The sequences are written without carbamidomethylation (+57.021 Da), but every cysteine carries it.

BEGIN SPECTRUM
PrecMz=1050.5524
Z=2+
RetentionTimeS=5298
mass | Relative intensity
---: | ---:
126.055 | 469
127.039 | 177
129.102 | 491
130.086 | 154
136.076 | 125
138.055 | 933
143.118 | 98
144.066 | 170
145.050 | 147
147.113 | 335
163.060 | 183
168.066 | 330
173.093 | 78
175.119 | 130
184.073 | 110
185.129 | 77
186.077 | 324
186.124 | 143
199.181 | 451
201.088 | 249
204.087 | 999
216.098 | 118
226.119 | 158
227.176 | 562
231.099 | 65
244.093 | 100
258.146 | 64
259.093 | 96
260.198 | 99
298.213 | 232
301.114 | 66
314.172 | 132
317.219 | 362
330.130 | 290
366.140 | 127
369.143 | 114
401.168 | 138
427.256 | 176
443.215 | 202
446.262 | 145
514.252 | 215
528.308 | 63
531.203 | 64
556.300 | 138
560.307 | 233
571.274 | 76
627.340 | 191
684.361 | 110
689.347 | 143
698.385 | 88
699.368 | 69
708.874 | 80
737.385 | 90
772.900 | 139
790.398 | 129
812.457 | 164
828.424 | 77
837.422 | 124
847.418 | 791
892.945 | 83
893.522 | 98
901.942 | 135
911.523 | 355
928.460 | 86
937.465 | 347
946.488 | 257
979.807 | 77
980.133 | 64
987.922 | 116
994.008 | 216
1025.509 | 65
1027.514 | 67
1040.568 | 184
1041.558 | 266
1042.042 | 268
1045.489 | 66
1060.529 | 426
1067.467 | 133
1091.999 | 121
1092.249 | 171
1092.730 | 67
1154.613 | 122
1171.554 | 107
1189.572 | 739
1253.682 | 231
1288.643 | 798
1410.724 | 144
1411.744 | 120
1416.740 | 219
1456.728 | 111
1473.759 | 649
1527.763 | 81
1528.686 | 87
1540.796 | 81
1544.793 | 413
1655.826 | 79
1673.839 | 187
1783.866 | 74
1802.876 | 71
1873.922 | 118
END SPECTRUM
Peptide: ILAEEAGKVENVGTENEGIK (high)
Chemical formula: C89H150N24O34
Monoisotopic mass: 2099.0746 Da
Mass error: +7.4 ppm
Explained intensity: 68%
Backbone bonds with an ion: 19 of 19
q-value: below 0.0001
From protein: Putative cuticle protein (BmorCPR41, C0H6N3)
Position in protein: 185-204
Neutral mass: 2099.090 Da
Residues whose order the peaks leave open: none
Peak identities: 147.113 [y_1+] | 260.198 [y_2+] | 317.219 [y_3+] | 446.262 [y_4+] | 560.307 [y_5+] | 689.347 [y_6+] | 790.398 [y_7+] | 847.418 [y_8+] | 946.488 [y_9+] | 1060.529 [y_10+] | 1189.572 [y_11+] | 1288.643 [y_12+] | 1416.740 [y_13+] | 708.874 [y_13++] | 1473.759 [y_14+] | 737.385 [y_14++] | 1544.793 [y_15+] | 772.900 [y_15++] | 1673.839 [y_16+] | 837.422 [y_16++] | 1802.876 [y_17+] | 901.942 [y_17++] | 1873.922 [y_18+] | 937.465 [y_18++] | 994.008 [y_19++] | 227.176 [b_2+] | 298.213 [b_3+] | 427.256 [b_4+] | 556.300 [b_5+] | 627.340 [b_6+] | 684.361 [b_7+] | 812.457 [b_8+] | 911.523 [b_9+] | 1040.568 [b_10+] | 1154.613 [b_11+] | 1253.682 [b_12+] | 1411.744 [b_14+] | 1540.796 [b_15+] | 1783.866 [b_17+] | 129.102 [y_1-H2O+] | 130.086 [y_1-NH3+] | 1171.554 [y_11-H2O+] | 1456.728 [y_14-NH3+] | 1527.763 [y_15-NH3+] | 1655.826 [y_16-H2O+] | 828.424 [y_16-H2O++] | 892.945 [y_17-H2O++] | 893.522 [b_9-H2O+] | 199.181 [a_2+] | 528.308 [a_5+] | 1042.042 [p-NH3++] | 173.093 [int. AE-CO] | 185.129 [int. LA] | 186.124 [int. GK] | 201.088 [int. AE] | 216.098 [int. EN-CO] | 231.099 [int. TE] | 244.093 [int. EN] | 258.146 [int. VGT] | 259.093 [int. EE] | 301.114 [int. NEG] | 314.172 [int. LAE] | 330.130 [int. AEE] | 401.168 [int. AEEA] | 443.215 [int. LAEE]

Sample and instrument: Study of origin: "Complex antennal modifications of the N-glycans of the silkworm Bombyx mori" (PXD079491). Organism: Bombyx mori. Protein digestion was performed with trypsin. Fragmentation was carried out by HCD, with Q Exactive HF as the instrument.